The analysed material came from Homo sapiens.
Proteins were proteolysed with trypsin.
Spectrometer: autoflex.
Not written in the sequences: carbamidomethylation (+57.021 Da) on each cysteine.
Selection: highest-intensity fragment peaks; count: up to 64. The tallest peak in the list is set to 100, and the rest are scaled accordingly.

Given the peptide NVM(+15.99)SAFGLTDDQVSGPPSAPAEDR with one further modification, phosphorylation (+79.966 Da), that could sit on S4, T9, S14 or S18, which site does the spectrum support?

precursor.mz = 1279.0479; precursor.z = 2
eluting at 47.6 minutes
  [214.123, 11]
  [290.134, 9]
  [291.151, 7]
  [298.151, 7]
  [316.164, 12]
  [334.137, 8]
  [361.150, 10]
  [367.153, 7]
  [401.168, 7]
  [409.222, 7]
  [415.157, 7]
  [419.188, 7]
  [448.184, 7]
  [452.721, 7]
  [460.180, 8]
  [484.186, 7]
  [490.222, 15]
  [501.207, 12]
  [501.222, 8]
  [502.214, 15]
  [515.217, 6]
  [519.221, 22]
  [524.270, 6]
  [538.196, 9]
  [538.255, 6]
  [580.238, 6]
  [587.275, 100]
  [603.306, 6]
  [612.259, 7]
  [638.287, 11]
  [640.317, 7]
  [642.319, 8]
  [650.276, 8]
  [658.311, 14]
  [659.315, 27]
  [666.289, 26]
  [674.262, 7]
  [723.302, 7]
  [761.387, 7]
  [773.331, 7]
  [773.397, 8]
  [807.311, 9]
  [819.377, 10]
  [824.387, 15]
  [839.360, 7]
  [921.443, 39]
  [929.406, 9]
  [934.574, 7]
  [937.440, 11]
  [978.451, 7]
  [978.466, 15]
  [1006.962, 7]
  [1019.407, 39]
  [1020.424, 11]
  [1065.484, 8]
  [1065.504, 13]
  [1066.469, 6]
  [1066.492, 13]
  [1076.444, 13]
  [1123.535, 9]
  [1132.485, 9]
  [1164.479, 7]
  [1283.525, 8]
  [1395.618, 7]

The modification is on S18: NVM(+15.99)SAFGLTDDQVSGPPS(+79.97)APAEDR. Localization to S18 is in line with y_9 at 1019.407 and y_10 at 1076.444; localization to S14 is not. The modification must be on S18, not on T9, to fit b_9 at 937.440, y_9 at 1019.407 and y_10 at 1076.444. S18, not S4, is consistent with b_5 at 519.221, b_6 at 666.289 and y_9 at 1019.407.

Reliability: 0.99
Peak annotations: 419.188 is y_3, 490.222 is y_4, 587.275 is y_5, 658.311 is y_6, 1019.407 is y_9, 1076.444 is y_10, 361.150 is b_3, 448.184 is b_4, 519.221 is b_5, 666.289 is b_6, 723.302 is b_7, 937.440 is b_9, 824.387 is y_8-H3PO4, 921.443 is y_9-H3PO4, 978.466 is y_10-H3PO4, 1065.504 is y_11-H3PO4, 501.207 is b_5-H2O, 659.315 is b_7-CH4SO, 819.377 is b_8-NH3